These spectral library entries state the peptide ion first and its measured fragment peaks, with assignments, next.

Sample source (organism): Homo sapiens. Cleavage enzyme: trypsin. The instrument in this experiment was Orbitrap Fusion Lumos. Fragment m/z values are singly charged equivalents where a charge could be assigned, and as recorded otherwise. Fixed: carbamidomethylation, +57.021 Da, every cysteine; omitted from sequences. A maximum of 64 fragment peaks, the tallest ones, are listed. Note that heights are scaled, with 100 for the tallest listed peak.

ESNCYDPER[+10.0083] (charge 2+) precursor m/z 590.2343
1) 110.071=10
2) 133.043=2 (C(cam) immonium)
3) 137.116=2
4) 155.093=2
5) 155.127=2
6) 185.127=2 (y1)
7) 189.087=1 (a2)
8) 249.098=5
9) 266.125=11
10) 295.103=3
11) 301.129=1
12) 313.115=3 (b3-18)
13) 330.141=3
14) 340.207=2
15) 382.136=3
16) 411.223=27 (y3)
17) 422.214=1
18) 425.175=2 (y6^2)
19) 471.247=1
20) 473.146=3 (b4-18)
21) 500.178=3
22) 526.250=11 (y4)
23) 528.269=5
24) 553.256=1
25) 627.338=3
26) 649.336=1
27) 652.324=2
28) 681.279=1
29) 689.313=14 (y5)
30) 709.344=2
31) 758.379=4
32) 840.388=2
33) 849.344=8 (y6)
34) 857.445=2
35) 886.446=1
36) 897.416=2
37) 914.468=29
38) 963.386=4 (y7)
39) 1024.517=6
40) 1025.493=4
41) 1026.479=2
42) 1042.526=14
43) 1079.530=5
44) 1144.549=12
45) 1161.572=5
46) 1179.587=100
Probability correct: 99%

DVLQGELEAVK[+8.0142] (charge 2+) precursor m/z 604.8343
1) 110.071=5
2) 120.081=10
3) 131.118=3
4) 136.076=4
5) 137.116=5 (y1-18)
6) 155.127=10 (y1)
7) 175.119=3
8) 178.252=5
9) 183.149=3
10) 185.164=4
11) 187.107=31 (a2)
12) 197.128=3
13) 213.160=3
14) 215.102=31 (b2)
15) 215.139=9
16) 230.113=4
17) 242.150=12
18) 249.123=9
19) 258.145=3
20) 268.211=9
21) 276.134=4
22) 277.118=18
23) 281.172=6
24) 325.234=4 (y3)
25) 328.186=8 (b3)
26) 390.201=4
27) 418.206=4
28) 432.240=5 (y8-18^2)
29) 484.292=3
30) 489.273=3 (y9-17^2)
31) 497.288=10
32) 516.246=3
33) 534.256=9
34) 561.339=100
35) 567.359=5 (y5)
36) 568.203=4
37) 587.335=4
38) 596.297=20
39) 596.791=21
40) 619.349=5
41) 674.424=3
42) 698.345=6
43) 708.416=4
44) 731.445=12
45) 753.424=70 (y7)
46) 764.397=4
47) 783.433=5
48) 799.867=4
49) 801.465=4
50) 818.475=21
51) 835.406=6
52) 852.377=5
53) 864.456=19 (y8-17)
54) 881.481=36 (y8)
55) 924.389=9
56) 925.372=9
57) 931.562=7
58) 932.565=9
59) 934.467=5
60) 966.454=6
61) 993.575=4
62) 994.569=46 (y9)
63) 995.455=3
64) 1713.764=11
Probability correct: 99%

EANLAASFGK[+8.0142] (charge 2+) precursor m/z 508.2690
1) 120.081=5 (F immonium)
2) 129.102=5
3) 136.076=9
4) 137.116=6 (y1-18)
5) 155.082=7
6) 155.127=5 (y1)
7) 171.149=8
8) 173.092=13 (a2)
9) 177.102=7
10) 183.076=11 (b2-18)
11) 183.113=8
12) 200.139=7 (int. NL-28)
13) 201.087=8 (b2)
14) 201.123=9
15) 212.148=10 (y2)
16) 215.139=12
17) 228.134=5 (int. NL)
18) 237.123=5
19) 243.134=10
20) 269.170=5
21) 297.120=55 (b3-18)
22) 315.130=14 (b3)
23) 339.165=11
24) 341.685=4
25) 359.217=9 (y3)
26) 365.182=8
27) 382.209=14
28) 382.254=4
29) 400.218=3
30) 410.204=19 (b4-18)
31) 436.220=9
32) 446.249=25 (y4)
33) 464.215=4
34) 477.274=3
35) 477.777=4
36) 481.241=6 (b5-18)
37) 495.338=3
38) 499.276=3 (y5-18)
39) 499.797=4
40) 517.286=61 (y5)
41) 563.294=4
42) 587.320=4
43) 588.324=100 (y6)
44) 647.332=6
45) 658.402=7
46) 673.424=5
47) 682.363=4
48) 701.408=24 (y7)
49) 711.392=3
50) 730.389=3
51) 769.435=5
52) 774.472=32
53) 785.422=7
54) 786.454=15
55) 810.395=7
56) 815.451=35 (y8)
57) 843.407=3 (b9-18)
58) 886.489=4 (y9)
59) 903.514=8
60) 954.543=5
61) 1015.461=17
62) 1117.607=7
63) 1218.656=25
64) 1317.725=10
Probability correct: 99%

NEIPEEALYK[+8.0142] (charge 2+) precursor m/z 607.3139
1) 110.071=2
2) 115.087=3
3) 120.081=3
4) 129.102=2
5) 136.076=3 (Y immonium)
6) 143.082=2
7) 143.118=2
8) 155.127=2 (y1)
9) 185.092=2
10) 187.108=3
11) 198.088=2
12) 199.072=2
13) 200.140=3
14) 201.124=2
15) 207.113=2
16) 213.087=2
17) 216.098=13 (a2)
18) 221.085=3
19) 225.043=3
20) 226.082=4 (b2-18)
21) 239.095=3
22) 244.093=32 (b2)
23) 272.175=5
24) 300.173=2
25) 304.162=2
26) 340.151=2 (b3-17)
27) 357.177=16 (b3)
28) 363.167=5
29) 427.183=4 (int. PEEA)
30) 480.267=2
31) 512.273=2
32) 526.304=2
33) 540.267=7 (int. PEEAL)
34) 541.358=2
35) 629.288=9
36) 631.357=3 (y5)
37) 675.340=2
38) 703.331=4 (int. PEEALY)
39) 717.415=2
40) 728.355=2
41) 760.399=2 (y6)
42) 773.916=2
43) 786.413=4
44) 801.416=3
45) 829.402=4
46) 856.447=3
47) 857.451=100 (y7)
48) 869.461=2
49) 870.465=2
50) 886.525=2
51) 914.476=11
52) 970.533=14 (y8)
53) 980.513=2
54) 983.579=3
55) 985.539=4
56) 990.428=3
57) 998.518=2
58) 1000.520=6
59) 1107.628=8
60) 1109.558=3
61) 1195.582=7
62) 1212.599=44
63) 1213.713=14
64) 1409.722=2
Probability correct: 99%